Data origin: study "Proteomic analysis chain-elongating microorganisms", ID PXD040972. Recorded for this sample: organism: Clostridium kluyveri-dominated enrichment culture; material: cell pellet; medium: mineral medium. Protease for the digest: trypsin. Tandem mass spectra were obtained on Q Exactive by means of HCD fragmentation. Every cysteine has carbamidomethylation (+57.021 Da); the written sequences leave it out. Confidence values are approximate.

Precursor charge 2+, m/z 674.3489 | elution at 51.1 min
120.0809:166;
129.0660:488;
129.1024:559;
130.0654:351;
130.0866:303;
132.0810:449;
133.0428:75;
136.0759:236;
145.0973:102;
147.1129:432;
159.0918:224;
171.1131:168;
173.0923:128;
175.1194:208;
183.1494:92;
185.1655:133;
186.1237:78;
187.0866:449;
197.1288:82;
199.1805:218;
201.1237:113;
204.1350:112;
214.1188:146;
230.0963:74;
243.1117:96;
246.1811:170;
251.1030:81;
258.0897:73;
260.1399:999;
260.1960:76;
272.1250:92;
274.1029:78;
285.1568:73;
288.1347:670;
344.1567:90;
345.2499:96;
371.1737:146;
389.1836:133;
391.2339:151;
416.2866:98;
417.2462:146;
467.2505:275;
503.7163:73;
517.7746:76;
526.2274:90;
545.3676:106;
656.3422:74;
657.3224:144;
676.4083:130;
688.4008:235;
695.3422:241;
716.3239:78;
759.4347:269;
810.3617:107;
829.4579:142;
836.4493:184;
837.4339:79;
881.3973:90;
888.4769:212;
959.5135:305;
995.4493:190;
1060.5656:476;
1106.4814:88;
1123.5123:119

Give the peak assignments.
y1 at 147.11; y2 at 246.18; y3 at 345.25; y4 at 416.29; y7 at 688.40; y8 at 759.43; y9 at 888.48; y10 at 959.51; y11 at 1060.57; b2 at 288.13; b3 at 389.18; y1-18 at 129.10; y1-17 at 130.09; b3-18 at 371.17; a2 at 260.14; internal AEA at 272.13; internal NAV at 285.16; internal AGTN at 344.16; immonium W at 159.09

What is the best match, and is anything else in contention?
1) TWTAEAGTNAVVK (near certain, 99%)

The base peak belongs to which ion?
What appears at m/z 260.1399 is a2, namely the first 2 residues (TW), charge 1+, minus CO.

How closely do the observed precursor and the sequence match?
Theoretical m/z 674.3488; mass error +0.2 ppm.